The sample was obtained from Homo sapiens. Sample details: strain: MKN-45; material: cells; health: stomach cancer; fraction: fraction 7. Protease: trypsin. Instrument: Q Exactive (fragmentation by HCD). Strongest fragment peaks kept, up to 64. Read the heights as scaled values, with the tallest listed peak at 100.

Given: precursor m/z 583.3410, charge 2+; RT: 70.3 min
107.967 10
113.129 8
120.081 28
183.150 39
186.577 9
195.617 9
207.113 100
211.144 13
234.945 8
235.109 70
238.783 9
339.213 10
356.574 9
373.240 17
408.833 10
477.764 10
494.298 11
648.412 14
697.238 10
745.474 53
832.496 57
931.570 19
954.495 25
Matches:
* SFVSPPVLSPK(+8) (prob. 99%)
Modified residues: a heavy SILAC label on K11
Elemental formula: C49[13C]6H88N10[15N]2O15
Bond coverage: 5 of 10
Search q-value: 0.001
Taxon: Homo sapiens
Precursor neutral mass: 1164.667 Da
Order not fixed by the main ion series: S1-F2, P6-L8, S9-K11
Fragment ions:
107.967 10 unassigned
113.129 8 unassigned
120.081 28 imm(F)
183.150 39 unassigned
186.577 9 unassigned
195.617 9 unassigned
207.113 100 a2
211.144 13 unassigned
234.945 8 unassigned
235.109 70 b2
238.783 9 unassigned
339.213 10 y3
356.574 9 unassigned
373.240 17 y7 2+
408.833 10 unassigned
477.764 10 unassigned
494.298 11 internal-PPVLS
648.412 14 y6
697.238 10 unassigned
745.474 53 y7
832.496 57 y8
931.570 19 y9
954.495 25 unassigned